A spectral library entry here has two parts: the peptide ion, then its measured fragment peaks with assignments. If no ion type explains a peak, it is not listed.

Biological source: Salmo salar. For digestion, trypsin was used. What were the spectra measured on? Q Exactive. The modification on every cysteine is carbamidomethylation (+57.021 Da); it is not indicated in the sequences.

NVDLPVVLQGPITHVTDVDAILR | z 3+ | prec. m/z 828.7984
[1747.969] 12 "y16"
[1634.884] 11 "y15"
[1617.859] 16 "y15-NH3"
[1506.822] 56 "y14"
[1449.807] 31 "y13"
[1239.666] 26 "y11"
[1138.611] 40 "y10"
[1022.083] 49 "y19 2+"
[1001.562] 28 "y9"
[924.022] 23 "y17 2+"
[902.492] 37 "y8"
[874.489] 30 "y16 2+"
[809.435] 25 "y15-NH3 2+"
[808.933] 8 "y15-H2O 2+"
[753.916] 25 "y14 2+"
[725.406] 12 "y13 2+"
[686.418] 31 "y6"
[587.349] 9 "y5"
[537.337] 10 "internal PVVLQ"
[472.323] 41 "y4"
[442.230] 11 "b4"
[425.241] 9 "internal VDLP"
[409.281] 14 "internal LPVV"
[401.286] 16 "y3"
[329.145] 100 "b3"
[326.170] 11 "internal DLP"
[312.118] 16 "b3-NH3"
[311.135] 10 "b3-H2O"
[296.196] 48 "internal PVV"
[288.203] 8 "y2"
[214.118] 86 "b2"
[201.123] 8 "internal VT"
[197.128] 52 "internal PV"
[186.123] 84 "a2"
[175.119] 22 "y1"
[169.133] 42 "internal PV-CO"
Conf.: 99%